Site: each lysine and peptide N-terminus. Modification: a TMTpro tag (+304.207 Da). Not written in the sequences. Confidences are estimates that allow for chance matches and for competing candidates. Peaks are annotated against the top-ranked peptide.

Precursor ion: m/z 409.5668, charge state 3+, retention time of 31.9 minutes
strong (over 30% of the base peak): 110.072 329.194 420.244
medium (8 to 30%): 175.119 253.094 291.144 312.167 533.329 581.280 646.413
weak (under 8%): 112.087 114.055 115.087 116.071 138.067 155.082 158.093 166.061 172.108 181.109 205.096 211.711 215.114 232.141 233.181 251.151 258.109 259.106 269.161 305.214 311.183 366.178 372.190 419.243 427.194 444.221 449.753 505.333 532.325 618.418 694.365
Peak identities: 110.072 is H immonium; 112.087 is R-NH3 immonium; 155.082 is internal-PG; 158.093 is y1-NH3; 175.119 is y1; 215.114 is y2-NH3; 232.141 is y2; 251.151 is internal-IH; 253.094 is internal-HD; 291.144 is y5^2+; 305.214 is intact tag; 311.183 is y3-H2O; 312.167 is y3-NH3; 329.194 is y3; 366.178 is internal-IHD; 420.244 is b1; 427.194 is y4-NH3; 444.221 is y4; 449.753 is b5^2+; 505.333 is a2; 533.329 is b2; 581.280 is y5; 618.418 is a3; 646.413 is b3; 694.365 is y6
Peptide call: DIIHDPGR - near certain
Mods: only the fixed ones
Monoisotopic mass: 1225.6740 Da
Mass error: +3.7 ppm
Bond coverage: 7 of 7
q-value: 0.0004
Precursor neutral mass: 1225.679 Da
Residues the ladder does not order: none

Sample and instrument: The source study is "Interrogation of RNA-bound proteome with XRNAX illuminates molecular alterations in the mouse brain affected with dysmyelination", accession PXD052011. Species sampled: Mus musculus. Recorded for this sample: material: whole brain. Digestion of the proteins employed trypsin. Fragmentation was carried out by HCD, with Q Exactive HF-X as the instrument.